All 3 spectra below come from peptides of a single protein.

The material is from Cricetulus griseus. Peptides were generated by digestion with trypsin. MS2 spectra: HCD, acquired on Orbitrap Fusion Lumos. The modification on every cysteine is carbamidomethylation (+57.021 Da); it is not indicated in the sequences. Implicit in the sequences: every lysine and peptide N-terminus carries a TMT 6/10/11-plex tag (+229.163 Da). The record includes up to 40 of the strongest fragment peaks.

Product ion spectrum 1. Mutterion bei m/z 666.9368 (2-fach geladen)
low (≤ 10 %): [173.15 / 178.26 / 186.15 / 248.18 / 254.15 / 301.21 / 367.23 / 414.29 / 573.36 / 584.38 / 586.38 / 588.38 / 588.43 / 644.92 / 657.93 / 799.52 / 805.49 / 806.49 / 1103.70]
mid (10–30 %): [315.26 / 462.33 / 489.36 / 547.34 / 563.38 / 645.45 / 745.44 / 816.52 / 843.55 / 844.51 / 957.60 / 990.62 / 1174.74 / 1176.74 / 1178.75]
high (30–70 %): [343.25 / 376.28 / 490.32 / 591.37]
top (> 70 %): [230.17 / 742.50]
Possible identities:
- LFTPGVIK (0.99)
Annotated peaks: y1 at 376.28, y2 at 489.36, y3 at 588.43, y4 at 645.45, y5 at 742.50, y6 at 843.55, y7 at 990.62, b1 at 343.25, b2 at 490.32, b3 at 591.37, b5 at 745.44, b6 at 844.51, b7 at 957.60, b3-18 at 573.36, a1 at 315.26, a2 at 462.33, a3 at 563.38, a6 at 816.52, parent-18^2+ at 657.93, int. PGV at 254.15, int. PGVI at 367.23, whole tag at 230.17

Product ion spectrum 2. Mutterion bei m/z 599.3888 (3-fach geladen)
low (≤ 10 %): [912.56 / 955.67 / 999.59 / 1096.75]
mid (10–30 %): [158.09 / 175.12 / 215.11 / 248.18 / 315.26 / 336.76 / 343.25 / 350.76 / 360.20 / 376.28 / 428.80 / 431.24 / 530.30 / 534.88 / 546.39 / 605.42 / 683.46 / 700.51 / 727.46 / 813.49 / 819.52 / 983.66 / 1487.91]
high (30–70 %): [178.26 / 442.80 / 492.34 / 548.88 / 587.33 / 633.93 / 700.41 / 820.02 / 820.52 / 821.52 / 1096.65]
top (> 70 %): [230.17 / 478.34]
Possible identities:
- LKPSVIIGVAGAGR (0.99)
Annotated peaks: y1 at 175.12, y4 at 360.20, y5 at 431.24, y6 at 530.30, y7 at 587.33, y8 at 700.41, y9 at 813.49, y10 at 912.56, y11 at 999.59, y12 at 1096.65, y13^2+ at 727.46, b1 at 343.25, b2 at 700.51, b2^2+ at 350.76, b4^2+ at 442.80, b5 at 983.66, b5^2+ at 492.34, b6 at 1096.75, b6^2+ at 548.88, b7^2+ at 605.42, b8^2+ at 633.93, b9^2+ at 683.46, y1-17 at 158.09, y2-17 at 215.11, a1 at 315.26, a5 at 955.67, whole tag at 230.17

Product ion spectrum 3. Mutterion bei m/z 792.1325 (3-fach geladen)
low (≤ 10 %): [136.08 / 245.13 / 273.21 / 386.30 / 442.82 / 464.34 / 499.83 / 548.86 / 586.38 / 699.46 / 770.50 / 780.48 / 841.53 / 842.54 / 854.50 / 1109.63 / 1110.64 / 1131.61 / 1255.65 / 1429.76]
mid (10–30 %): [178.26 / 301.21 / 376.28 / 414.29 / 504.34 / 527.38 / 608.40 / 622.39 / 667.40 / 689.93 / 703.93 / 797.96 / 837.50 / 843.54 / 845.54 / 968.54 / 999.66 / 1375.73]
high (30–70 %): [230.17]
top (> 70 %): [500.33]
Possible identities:
- ALLKDPFYMGLYQK (0.99)
Annotated peaks: y1 at 376.28, y2 at 504.34, y3 at 667.40, y4 at 780.48, y5 at 837.50, y6 at 968.54, y7 at 1131.61, y9 at 1375.73, b1 at 301.21, b2 at 414.29, b3 at 527.38, b4^2+ at 442.82, b5 at 999.66, b5^2+ at 500.33, b6^2+ at 548.86, b7^2+ at 622.39, b8^2+ at 703.93, b10^2+ at 797.96, b11^2+ at 854.50, a1 at 273.21, a2 at 386.30, int. PF at 245.13, int. LKD at 586.38, int. LLKD at 699.46, imm(Y) at 136.08, whole tag at 230.17

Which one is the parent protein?
Malic enzyme (Me2, A0A9J7FCB0).

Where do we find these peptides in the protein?
ALLKDPFYMGLYQK (293-306), LKPSVIIGVAGAGR (466-479), LFTPGVIK (480-487).

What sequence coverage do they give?
36/666 residues (5%).